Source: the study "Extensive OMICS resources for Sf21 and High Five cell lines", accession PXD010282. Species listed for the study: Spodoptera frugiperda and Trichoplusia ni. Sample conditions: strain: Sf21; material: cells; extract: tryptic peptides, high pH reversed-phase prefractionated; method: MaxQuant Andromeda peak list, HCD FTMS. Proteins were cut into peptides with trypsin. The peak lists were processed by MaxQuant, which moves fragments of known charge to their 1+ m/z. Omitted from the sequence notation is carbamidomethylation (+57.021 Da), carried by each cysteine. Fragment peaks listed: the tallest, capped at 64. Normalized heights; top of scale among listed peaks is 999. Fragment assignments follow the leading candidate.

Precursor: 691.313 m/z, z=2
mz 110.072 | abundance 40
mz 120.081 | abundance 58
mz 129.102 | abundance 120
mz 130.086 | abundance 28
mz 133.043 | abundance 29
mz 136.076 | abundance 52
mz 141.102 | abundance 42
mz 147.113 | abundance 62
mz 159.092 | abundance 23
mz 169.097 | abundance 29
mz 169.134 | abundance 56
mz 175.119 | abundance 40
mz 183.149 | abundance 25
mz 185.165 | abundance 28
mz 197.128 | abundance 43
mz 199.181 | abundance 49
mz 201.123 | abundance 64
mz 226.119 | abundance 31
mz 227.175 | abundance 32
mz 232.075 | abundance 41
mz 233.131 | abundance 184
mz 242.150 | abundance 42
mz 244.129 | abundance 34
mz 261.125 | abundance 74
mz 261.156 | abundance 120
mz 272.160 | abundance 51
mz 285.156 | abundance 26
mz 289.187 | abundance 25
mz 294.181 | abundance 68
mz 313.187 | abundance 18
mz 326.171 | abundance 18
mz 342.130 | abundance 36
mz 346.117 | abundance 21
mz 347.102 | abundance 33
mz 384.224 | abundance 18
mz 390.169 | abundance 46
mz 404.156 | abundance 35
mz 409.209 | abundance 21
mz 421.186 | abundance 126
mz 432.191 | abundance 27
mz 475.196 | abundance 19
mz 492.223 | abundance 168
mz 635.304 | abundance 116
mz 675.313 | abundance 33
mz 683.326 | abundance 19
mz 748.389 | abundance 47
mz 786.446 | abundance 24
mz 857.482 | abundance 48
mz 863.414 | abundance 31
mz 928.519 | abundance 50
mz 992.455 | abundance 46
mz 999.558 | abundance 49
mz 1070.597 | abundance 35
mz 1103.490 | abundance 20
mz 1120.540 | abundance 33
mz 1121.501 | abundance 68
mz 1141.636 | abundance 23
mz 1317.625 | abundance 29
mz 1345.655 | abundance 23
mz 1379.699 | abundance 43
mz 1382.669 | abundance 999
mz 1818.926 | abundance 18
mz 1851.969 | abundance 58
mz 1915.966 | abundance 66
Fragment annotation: y1 (147.113), y2 (294.181), y3 (409.209), y5 (635.304), y6 (748.389), y7 (863.414), y8 (992.455), y9 (1121.501), b2 (261.125), b3 (390.169), y1-H2O (129.102), y1-NH3 (130.086), y9-H2O (1103.490), b2-CH4SO (197.128), b3-CH4SO (326.171), b6-CH4SO (683.326), a2 (233.131), internal PED (342.130), Imm-F (120.081)
Sequence: M(ox)LEEDLPEDFK
How sure: secure, 99%
Elemental formula: C60H92N12O23S
Explained intensity: 28%
Bond coverage: 8 of 10
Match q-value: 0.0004
Measured neutral mass: 1380.611 Da
Residues whose order the peaks leave open: M1-L2, P7-E8